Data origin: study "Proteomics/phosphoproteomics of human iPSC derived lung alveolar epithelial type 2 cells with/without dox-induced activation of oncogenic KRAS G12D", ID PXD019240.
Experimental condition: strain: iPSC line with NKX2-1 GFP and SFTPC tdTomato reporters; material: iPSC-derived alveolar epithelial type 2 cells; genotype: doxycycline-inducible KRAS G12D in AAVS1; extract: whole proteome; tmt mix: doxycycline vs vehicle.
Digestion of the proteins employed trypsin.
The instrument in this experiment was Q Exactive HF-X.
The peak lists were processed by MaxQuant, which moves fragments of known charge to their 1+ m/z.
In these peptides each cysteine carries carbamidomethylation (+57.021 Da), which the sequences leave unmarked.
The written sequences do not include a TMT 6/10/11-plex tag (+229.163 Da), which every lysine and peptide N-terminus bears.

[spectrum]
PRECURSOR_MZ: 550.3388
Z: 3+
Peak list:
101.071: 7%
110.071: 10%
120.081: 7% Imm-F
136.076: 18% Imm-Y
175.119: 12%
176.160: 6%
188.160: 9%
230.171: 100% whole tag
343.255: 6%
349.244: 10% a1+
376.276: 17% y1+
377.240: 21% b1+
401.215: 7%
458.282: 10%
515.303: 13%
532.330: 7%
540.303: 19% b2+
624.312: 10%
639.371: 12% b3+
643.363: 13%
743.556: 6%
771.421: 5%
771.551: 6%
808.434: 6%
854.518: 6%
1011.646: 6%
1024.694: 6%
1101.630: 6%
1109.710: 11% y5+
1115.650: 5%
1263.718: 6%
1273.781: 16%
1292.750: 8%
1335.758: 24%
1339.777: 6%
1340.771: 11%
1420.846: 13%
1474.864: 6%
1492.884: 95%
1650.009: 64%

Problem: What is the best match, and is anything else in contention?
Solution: FYVYNKK
Match probability: 0.95

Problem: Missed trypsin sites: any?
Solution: 1 left uncut: after K6.

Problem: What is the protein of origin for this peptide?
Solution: Serine beta-lactamase-like protein LACTB, mitochondrial (LACTB, P83111), residues 374 to 380.

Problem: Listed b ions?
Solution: b1, b2 and b3.

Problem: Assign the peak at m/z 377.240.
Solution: m/z 377.240 is due to b1+, that is, the first residue (F), charge 1+.